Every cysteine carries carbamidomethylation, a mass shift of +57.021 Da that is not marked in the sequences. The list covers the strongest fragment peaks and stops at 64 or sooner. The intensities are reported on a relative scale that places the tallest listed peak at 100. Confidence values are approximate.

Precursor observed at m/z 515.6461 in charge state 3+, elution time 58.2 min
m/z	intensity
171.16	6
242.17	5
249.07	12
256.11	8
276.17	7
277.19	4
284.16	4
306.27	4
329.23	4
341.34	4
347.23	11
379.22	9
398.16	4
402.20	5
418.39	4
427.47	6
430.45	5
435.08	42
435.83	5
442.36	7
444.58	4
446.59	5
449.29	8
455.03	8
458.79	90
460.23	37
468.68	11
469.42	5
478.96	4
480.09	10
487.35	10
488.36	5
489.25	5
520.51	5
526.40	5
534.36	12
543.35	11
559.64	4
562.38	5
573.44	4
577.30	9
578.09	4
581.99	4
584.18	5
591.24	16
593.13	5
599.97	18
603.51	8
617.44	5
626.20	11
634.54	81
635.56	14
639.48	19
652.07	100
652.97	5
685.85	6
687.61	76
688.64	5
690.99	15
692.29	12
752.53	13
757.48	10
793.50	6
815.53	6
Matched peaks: 276.17: y2+, 347.23: y3+, 460.23: y4+, 591.24: y5+, 692.29: y6+, 793.50: y7+, 398.16: b3+, 526.40: b5+, 639.48: b6+, 752.53: b7+, 543.35: b10++, 599.97: b11++, 329.23: y3-H2O+, 442.36: y4-H2O+, 534.36: b10-H2O++, 242.17: a2+
Call: [Formyl]-KLKGAILTTMLATR
Confidence: outside chance, 35%
Could also be: KLK[Formyl]GAILTTMLATR (outside chance, 25%); K[Formyl]LKGAILTTMLATR (outside chance, 20%)
Measured neutral mass: 1543.916 Da

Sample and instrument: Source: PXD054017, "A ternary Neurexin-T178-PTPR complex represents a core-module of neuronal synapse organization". Species listed for the study: Mus musculus and Rattus norvegicus. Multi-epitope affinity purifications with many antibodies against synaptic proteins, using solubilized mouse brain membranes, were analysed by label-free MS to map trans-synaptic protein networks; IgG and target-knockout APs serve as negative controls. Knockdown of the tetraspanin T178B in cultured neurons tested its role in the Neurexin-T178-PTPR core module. Sample details: material: brain membrane fraction; treatment: control IgG affinity purification; method: Orbitrap Elite, CID top10. Digest: trypsin. Fragmented using CID. MS2 resolution: low (0.5 m/z tolerance).